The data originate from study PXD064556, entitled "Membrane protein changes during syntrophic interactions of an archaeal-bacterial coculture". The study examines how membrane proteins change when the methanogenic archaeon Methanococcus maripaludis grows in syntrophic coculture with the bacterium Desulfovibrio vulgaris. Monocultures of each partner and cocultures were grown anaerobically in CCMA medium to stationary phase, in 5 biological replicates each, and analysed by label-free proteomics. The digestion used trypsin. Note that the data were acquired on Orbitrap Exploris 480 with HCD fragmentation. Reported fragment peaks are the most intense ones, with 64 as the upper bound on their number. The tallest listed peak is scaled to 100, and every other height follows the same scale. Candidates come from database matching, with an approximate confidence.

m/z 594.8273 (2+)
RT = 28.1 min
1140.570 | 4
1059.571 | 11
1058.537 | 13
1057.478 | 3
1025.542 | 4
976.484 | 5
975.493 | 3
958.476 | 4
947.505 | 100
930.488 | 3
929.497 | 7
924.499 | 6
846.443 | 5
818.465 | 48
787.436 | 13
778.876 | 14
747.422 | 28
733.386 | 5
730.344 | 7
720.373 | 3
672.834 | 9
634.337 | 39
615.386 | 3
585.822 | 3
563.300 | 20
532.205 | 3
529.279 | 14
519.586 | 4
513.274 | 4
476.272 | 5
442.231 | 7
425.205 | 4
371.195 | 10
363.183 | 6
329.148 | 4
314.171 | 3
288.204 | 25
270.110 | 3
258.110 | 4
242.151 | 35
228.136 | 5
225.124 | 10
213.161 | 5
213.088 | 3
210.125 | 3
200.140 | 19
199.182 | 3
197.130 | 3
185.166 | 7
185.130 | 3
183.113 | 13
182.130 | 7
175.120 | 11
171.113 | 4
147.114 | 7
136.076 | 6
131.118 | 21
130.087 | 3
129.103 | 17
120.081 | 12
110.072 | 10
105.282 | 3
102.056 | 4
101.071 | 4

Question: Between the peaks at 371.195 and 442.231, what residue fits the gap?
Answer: The spacing of 71.036 matches alanine (A), whose residue mass is 71.037.

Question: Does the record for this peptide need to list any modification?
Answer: No, none to report.

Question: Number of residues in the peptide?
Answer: A total of 11 residues.

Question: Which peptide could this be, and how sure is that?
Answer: LQEALASLGMR
Confidence in the match: near certain, 99%

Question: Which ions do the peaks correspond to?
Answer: 101.07 immonium Q, 102.06 immonium E, 171.11 internal-LG, 175.12 y1, 185.13 internal-AL, 225.12 b2-NH3, 242.15 b2, 258.11 internal-QE, 314.17 internal-EAL, 329.15 internal-QEA, 363.18 y3, 371.20 b3, 425.21 b4-NH3, 442.23 b4, 476.27 y4, 529.28 y10-H2O 2+, 563.30 y5, 585.82 p-H2O 2+, 634.34 y6, 747.42 y7, 818.47 y8, 929.50 y9-H2O, 947.51 y9, 1058.54 y10-NH3
Another precursor seems to contribute: QVPDGFDTHGDIVDLR/3 at m/z 595.30, with 228.14 b2, 288.20 y2, 615.39 y5, 787.44 y7, 924.50 y8, 1025.54 y9, 1140.57 y10